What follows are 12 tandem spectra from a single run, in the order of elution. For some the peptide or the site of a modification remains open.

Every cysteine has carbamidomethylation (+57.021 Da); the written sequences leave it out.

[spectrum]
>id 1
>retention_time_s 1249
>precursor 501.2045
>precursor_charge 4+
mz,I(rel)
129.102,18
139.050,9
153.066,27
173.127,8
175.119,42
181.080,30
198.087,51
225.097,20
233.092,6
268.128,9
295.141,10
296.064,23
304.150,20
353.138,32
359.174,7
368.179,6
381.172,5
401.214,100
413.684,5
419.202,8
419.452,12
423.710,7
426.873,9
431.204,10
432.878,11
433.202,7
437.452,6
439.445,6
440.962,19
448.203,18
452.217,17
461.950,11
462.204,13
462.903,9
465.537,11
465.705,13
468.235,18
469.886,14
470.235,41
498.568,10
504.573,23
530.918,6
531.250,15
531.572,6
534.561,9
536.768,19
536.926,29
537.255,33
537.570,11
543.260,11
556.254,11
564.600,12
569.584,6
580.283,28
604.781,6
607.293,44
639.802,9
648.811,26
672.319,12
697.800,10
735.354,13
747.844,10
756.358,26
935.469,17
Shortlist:
1) NT[Phospho]PSQHSHSIQHS[Phospho]PER [99%]
Protein match: Bcl-2-associated transcription factor 1 (BCLAF1, Q9NYF8) | Order taken from the database: N1-T2, P3-Q5, H6-Q11, H12-S13, P14-E15
Labelled peaks: [(401.214, "y3"), (198.087, "b2-H3PO4"), (607.293, "y5-H3PO4"), (175.119, "y1"), (470.235, "y4-H3PO4"), (353.138, "y5(2+)"), (580.283, "y10-H3PO4(2+)"), (648.811, "y11-H3PO4(2+)"), (756.358, "y13-H3PO4(2+)"), (296.064, "b2"), (304.150, "y5-H3PO4(2+)"), (225.097, "HS internal"), (536.768, "y9-H3PO4(2+)"), (468.235, "y8-H3PO4(2+)"), (935.469, "y8-H3PO4"), (735.354, "y6-H3PO4"), (465.537, "y11(3+)"), (697.800, "y11(2+)"), (295.141, "b3-H3PO4"), (368.179, "y6-H3PO4(2+)"), (569.584, "y14(3+)")]

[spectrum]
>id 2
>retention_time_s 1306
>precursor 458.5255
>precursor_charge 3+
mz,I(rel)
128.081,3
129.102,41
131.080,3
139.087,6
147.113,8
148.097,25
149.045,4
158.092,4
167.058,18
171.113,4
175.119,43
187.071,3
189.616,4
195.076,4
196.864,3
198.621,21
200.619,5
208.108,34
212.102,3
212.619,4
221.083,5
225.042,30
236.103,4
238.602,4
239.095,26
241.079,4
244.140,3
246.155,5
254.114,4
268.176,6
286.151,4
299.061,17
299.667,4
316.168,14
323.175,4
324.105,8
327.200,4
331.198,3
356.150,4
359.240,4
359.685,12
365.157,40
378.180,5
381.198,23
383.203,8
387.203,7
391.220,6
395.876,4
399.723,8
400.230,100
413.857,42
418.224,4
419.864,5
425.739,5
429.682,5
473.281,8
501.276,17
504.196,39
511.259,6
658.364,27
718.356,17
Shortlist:
1) RS[Phospho]PTSS[Phospho]PTPQR [60%]
2) RSPTS[Phospho]S[Phospho]PTPQR [15%]
3) RSPT[Phospho]SS[Phospho]PTPQR [15%]
Too few site-determining ions to place the modification firmly.
Protein match: Dynamin-1 (DNM1, Q05193)
Labelled peaks, taking the likeliest candidate: [(400.230, "y3"), (175.119, "y1"), (504.196, "b4-H2O"), (501.276, "y4"), (324.105, "b2"), (383.203, "y3-NH3"), (511.259, "b5-H3PO4"), (200.619, "y3(2+)"), (299.667, "y5(2+)"), (158.092, "y1-NH3"), (286.151, "y2-NH3"), (212.619, "b4-H3PO4(2+)")]

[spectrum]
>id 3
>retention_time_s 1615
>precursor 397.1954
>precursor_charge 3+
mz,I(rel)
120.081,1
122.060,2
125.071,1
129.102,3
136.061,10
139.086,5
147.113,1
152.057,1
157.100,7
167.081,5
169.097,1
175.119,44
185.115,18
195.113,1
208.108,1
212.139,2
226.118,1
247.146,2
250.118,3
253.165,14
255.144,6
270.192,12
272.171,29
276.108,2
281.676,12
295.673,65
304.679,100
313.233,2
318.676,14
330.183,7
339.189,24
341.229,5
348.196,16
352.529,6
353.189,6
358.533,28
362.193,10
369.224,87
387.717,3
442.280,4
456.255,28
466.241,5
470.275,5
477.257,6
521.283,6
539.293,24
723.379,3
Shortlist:
1) LRAES[Phospho]PSPPR [99%]
Protein match: Motor neuron and pancreas homeobox protein 1 (MNX1, P50219) | Order taken from the database: L1-R2, S5-P6
Labelled peaks: [(369.224, "y3"), (175.119, "y1"), (272.171, "y2"), (456.255, "y4"), (539.293, "b5-H3PO4"), (185.115, "y3(2+)"), (253.165, "b2-NH3"), (318.676, "b6-H3PO4(2+)"), (270.192, "b2"), (362.193, "b7-H3PO4(2+)"), (255.144, "y2-NH3"), (470.275, "b4"), (341.229, "b3"), (723.379, "b7-H3PO4"), (313.233, "a3"), (195.113, "PP internal")]

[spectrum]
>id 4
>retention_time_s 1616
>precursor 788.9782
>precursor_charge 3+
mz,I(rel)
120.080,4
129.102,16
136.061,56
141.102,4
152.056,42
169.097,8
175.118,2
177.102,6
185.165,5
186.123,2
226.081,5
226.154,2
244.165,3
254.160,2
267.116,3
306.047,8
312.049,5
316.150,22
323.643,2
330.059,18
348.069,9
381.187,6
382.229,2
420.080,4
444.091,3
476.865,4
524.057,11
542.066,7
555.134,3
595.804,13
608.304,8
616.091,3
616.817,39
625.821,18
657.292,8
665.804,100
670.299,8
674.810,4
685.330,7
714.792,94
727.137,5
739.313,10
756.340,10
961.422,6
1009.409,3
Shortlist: no reliable match

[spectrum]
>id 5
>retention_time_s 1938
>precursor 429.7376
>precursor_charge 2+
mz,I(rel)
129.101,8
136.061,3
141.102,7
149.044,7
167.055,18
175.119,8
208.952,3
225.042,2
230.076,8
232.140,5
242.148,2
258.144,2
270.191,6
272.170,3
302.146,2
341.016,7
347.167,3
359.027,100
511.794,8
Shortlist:
1) KESELPR [30%]
2) anything else [70%]
Labelled peaks: [(175.119, "y1"), (272.170, "y2"), (258.144, "b2")]

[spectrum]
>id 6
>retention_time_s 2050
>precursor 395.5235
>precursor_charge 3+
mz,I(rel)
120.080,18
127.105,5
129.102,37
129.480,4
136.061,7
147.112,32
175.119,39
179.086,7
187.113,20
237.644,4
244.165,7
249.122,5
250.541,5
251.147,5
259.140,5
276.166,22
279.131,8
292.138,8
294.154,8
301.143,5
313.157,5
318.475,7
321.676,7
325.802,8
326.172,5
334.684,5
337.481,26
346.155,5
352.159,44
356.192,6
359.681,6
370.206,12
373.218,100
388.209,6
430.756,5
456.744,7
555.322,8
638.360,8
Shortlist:
1) ILHSHGS[Phospho]PTR [20%]
2) ILHS[Phospho]HGSPTR [5%]
3) anything else [75%]
Too few site-determining ions to place the modification firmly.
Labelled peaks, taking the likeliest candidate: [(373.218, "y3"), (175.119, "y1"), (276.166, "y2"), (187.113, "y3(2+)"), (456.744, "b9-H3PO4(2+)"), (356.192, "y3-NH3"), (259.140, "y2-NH3")]

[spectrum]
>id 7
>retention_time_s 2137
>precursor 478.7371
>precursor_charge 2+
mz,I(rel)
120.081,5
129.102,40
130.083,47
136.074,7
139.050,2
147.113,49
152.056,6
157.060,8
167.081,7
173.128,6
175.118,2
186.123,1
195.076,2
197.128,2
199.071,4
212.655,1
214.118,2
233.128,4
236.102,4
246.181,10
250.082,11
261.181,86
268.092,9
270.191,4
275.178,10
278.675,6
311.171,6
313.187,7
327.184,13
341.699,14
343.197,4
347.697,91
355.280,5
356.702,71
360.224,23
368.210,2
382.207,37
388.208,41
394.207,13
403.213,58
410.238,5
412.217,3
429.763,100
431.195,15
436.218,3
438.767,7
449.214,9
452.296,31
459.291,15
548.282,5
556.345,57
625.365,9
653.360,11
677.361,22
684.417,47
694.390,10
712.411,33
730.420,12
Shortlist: no peptide assigned

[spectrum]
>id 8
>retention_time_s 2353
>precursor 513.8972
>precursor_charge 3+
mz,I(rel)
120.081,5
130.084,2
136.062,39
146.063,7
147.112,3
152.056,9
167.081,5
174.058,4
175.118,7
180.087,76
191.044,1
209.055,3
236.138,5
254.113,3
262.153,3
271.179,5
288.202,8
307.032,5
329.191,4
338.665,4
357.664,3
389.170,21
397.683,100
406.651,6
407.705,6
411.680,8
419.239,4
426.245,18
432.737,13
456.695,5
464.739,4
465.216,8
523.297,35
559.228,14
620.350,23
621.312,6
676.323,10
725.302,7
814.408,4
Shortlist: no peptide assigned

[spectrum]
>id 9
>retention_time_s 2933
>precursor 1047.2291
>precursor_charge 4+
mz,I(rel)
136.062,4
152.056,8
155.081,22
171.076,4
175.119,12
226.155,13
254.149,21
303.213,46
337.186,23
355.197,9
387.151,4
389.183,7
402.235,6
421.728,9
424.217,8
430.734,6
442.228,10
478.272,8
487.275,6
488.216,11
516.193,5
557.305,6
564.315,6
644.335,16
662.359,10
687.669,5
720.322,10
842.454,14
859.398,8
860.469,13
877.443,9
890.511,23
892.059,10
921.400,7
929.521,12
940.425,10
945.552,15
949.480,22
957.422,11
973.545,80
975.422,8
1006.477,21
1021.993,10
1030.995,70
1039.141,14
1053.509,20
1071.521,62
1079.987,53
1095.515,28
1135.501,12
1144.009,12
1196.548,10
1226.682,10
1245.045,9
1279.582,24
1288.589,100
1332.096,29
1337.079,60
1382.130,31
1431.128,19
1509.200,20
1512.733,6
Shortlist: no reliable match

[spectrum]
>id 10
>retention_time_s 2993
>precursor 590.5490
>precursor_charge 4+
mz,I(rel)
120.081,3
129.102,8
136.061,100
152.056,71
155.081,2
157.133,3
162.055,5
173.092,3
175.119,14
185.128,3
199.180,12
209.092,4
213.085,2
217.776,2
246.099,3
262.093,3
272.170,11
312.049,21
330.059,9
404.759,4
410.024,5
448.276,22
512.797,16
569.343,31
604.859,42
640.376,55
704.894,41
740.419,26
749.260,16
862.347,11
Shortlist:
1) ENS[Phospho]REALAEAALESPRPALVR [90%]
Protein match: Na(+)/H(+) exchange regulatory cofactor NHE-RF1 (NHERF1, O14745) | Order taken from the database: E1-L7, P15-V20
Labelled peaks: [(640.376, "y12(2+)"), (604.859, "y11(2+)"), (704.894, "y13(2+)"), (569.343, "y10(2+)"), (740.419, "y14(2+)"), (448.276, "y8(2+)"), (749.260, "b6-H2O"), (512.797, "y9(2+)"), (175.119, "y1"), (862.347, "b7-H2O"), (404.759, "y7(2+)"), (185.128, "AL internal"), (157.133, "AL-CO internal")]

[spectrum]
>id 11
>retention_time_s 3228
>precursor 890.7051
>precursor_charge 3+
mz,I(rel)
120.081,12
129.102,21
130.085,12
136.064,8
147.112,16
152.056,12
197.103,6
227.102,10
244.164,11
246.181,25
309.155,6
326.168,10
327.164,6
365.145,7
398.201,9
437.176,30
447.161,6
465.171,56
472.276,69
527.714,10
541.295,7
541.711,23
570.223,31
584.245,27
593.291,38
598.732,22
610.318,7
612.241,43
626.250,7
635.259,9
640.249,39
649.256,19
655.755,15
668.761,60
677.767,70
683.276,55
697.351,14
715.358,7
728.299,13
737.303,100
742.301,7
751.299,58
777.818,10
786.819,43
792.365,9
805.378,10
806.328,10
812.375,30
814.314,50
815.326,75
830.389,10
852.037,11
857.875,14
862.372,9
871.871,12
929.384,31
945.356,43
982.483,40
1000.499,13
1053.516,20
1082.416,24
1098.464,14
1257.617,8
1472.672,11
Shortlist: none found

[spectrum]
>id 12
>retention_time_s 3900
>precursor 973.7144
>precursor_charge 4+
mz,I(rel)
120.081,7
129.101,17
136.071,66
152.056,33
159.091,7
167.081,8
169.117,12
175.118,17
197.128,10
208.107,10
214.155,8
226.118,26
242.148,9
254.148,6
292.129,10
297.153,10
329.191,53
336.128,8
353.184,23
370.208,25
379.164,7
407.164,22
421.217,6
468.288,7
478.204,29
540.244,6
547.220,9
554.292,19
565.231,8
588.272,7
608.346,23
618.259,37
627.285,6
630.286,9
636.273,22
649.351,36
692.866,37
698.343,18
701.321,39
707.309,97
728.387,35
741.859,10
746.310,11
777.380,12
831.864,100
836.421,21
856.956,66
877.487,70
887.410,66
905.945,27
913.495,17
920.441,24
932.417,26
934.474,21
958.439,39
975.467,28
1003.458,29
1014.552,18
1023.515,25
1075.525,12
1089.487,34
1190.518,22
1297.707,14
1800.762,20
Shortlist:
1) QIQPSPPWSYDQSYQYLGSIASPSVHPATPIS[Phospho]PGR [80%]
2) QIQPSPPWSYDQSYQYLGSIASPSVHPAT[Phospho]PISPGR [10%]
Too few site-determining ions to place the modification firmly.
Protein match: Runt-related transcription factor 1 (RUNX1, Q01196)
Labelled peaks, taking the likeliest candidate: [(877.487, "y9-H3PO4"), (856.956, "y18-H3PO4(2+)"), (329.191, "y3"), (958.439, "y9-NH3"), (692.866, "y14-H3PO4(2+)"), (649.351, "y13-H3PO4(2+)"), (728.387, "y15-H3PO4(2+)"), (975.467, "y9"), (905.945, "y18(2+)"), (226.118, "QP internal"), (370.208, "b3"), (353.184, "b3-NH3"), (608.346, "y6-H3PO4"), (934.474, "b8"), (554.292, "b5"), (1014.552, "y10-H3PO4"), (698.343, "y13(2+)"), (175.118, "y1"), (913.495, "y19-H3PO4(2+)"), (1297.707, "y13-H3PO4"), (777.380, "y15(2+)"), (746.310, "PPWSYD internal"), (741.859, "y14(2+)"), (292.129, "YQ internal"), (242.148, "b2"), (214.155, "a2"), (159.091, "W immonium"), (421.217, "PSVH internal")]

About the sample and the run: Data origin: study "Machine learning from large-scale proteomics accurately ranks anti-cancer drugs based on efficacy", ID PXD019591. Material from Homo sapiens was analysed. Conditions of this sample: material: cancer cell line. Proteins were digested with trypsin. The measurements were made on Q Exactive Plus.